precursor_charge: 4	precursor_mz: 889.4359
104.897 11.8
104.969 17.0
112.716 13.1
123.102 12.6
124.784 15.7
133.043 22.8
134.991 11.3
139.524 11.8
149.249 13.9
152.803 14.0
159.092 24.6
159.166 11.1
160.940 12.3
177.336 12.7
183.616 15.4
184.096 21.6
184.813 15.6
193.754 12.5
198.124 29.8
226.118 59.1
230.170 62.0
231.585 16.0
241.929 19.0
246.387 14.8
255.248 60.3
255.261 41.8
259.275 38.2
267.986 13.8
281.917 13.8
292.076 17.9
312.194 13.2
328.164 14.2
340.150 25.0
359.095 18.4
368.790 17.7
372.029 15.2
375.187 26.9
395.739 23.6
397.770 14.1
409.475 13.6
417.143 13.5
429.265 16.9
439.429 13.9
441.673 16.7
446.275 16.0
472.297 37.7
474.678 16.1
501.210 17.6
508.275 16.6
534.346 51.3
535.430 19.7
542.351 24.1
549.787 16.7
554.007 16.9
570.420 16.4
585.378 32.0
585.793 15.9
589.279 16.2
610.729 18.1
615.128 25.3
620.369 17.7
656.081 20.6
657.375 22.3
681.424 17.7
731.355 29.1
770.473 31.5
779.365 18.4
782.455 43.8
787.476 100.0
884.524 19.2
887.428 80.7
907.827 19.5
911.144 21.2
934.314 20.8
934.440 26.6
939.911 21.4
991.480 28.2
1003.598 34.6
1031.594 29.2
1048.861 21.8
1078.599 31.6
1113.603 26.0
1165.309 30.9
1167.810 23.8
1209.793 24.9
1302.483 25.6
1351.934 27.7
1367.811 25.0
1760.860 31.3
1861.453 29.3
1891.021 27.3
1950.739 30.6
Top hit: [TMT6plex]-QAIDDDC[Carbamidomethyl]NQTGQMTAALLDWPQATFASK[TMT6plex]
Probability correct: 90%
Calculated mass: 3553.7223 Da | Matched intensity: 19% | Bonds covered: 8 of 27 | Protein match: Electron transfer flavoprotein subunit beta (MGAL_10B014513, A0A8B6FWX7) | Taxon: Mytilus galloprovincialis | Measured neutral mass: 3553.714 Da | Order taken from the database: Q1-A2, C7-W20, P21-A23, A26-K28
Explained peaks:
m/z 534.346: y3
m/z 681.424: y4
m/z 782.455: y5
m/z 1078.599: y8
m/z 429.265: b2
m/z 542.351: b3
m/z 657.375: b4
m/z 887.428: b6
m/z 446.275: y2-NH3
m/z 133.043: C(cam) immonium
m/z 159.092: W immonium
m/z 230.170: cleaved tag

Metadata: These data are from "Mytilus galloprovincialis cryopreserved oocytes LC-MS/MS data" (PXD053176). The specimen is from Mytilus galloprovincialis. Conditions of this sample: material: oocytes; multiplexed conditions: seawater control, DMSO 1.5 M, ethylene glycol 1.5 M, each cryoprotectant with flash freezing or monitored slow freezing; fraction: 5. The peptides result from digestion with trypsin. These spectra were measured on LTQ Orbitrap Elite.